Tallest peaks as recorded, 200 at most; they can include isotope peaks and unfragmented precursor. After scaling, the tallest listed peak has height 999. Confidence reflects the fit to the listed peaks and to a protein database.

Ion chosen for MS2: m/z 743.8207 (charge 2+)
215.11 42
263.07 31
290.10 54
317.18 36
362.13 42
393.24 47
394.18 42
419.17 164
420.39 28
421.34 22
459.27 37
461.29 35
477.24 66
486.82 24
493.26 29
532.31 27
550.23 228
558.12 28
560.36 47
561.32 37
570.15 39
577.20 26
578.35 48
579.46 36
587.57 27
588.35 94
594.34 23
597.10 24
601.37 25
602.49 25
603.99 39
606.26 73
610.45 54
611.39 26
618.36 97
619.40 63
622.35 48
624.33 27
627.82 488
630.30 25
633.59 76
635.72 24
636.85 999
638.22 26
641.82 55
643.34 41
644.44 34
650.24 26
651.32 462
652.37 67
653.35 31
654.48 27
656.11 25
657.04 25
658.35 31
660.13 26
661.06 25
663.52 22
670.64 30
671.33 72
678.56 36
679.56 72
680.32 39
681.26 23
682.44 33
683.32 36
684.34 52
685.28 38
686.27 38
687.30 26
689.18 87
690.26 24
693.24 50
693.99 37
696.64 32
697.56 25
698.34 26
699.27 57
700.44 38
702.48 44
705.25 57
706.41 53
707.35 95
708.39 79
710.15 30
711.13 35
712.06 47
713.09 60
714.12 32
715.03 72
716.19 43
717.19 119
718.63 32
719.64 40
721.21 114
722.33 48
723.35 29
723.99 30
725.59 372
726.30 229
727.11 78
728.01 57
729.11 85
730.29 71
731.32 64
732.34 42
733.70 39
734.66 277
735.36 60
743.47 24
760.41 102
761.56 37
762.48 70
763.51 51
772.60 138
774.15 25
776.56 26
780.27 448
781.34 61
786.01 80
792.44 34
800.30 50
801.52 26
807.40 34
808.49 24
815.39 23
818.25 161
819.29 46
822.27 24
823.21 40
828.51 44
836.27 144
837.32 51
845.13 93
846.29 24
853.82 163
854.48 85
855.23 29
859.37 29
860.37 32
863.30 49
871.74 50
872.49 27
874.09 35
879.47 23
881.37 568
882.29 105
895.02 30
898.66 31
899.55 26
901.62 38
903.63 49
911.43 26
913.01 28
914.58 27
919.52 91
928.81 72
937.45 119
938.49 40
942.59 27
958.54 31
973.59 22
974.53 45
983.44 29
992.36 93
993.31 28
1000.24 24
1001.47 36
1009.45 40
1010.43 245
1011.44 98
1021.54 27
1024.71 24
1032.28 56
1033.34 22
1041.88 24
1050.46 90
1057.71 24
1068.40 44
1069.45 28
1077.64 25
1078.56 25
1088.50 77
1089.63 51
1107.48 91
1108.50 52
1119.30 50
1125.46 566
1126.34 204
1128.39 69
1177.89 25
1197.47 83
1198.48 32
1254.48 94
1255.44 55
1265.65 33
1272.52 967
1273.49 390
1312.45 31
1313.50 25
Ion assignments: 215.11 = b2, 290.10 = y2, 362.13 = b3, 419.17 = y3, 459.27 = b4-H2O, 477.24 = b4, 550.23 = y4, 588.35 = b5-H2O, 606.26 = b5, 627.82 = y10-H2O^2+, 636.85 = y10^2+, 651.32 = y5, 652.37 = y5 13C, 707.35 = b6, 734.66 = precursor-H2O^2+, 780.27 = y6, 781.34 = y6 13C, 836.27 = b7, 837.32 = b7 13C, 881.37 = y7, 882.29 = y7 13C, 937.45 = b8, 938.49 = b8 13C, 992.36 = y8-H2O, 1010.43 = y8, 1011.44 = y8 13C, 1050.46 = b9-H2O, 1068.40 = b9, 1069.45 = b9 13C, 1107.48 = y9-H2O, 1125.46 = y9, 1126.34 = y9 13C, 1197.47 = b10, 1198.48 = b10 13C, 1254.48 = y10-H2O, 1272.52 = y10, 1273.49 = y10 13C, 1312.45 = b11, 1313.50 = b11 13C
Sequences that fit:
  TLFDETETMEDR: 99%
Precursor mass error: -1.7 ppm
Share of listed intensity explained: 51%
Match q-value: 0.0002
Stretches of unproven order: T1-L2

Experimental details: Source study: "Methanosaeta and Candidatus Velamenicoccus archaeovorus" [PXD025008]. Proteins were digested with trypsin. Mass spectrometer LTQ Orbitrap Velos, fragmentation CID. The fragment scans are low resolution (about ±0.5 m/z).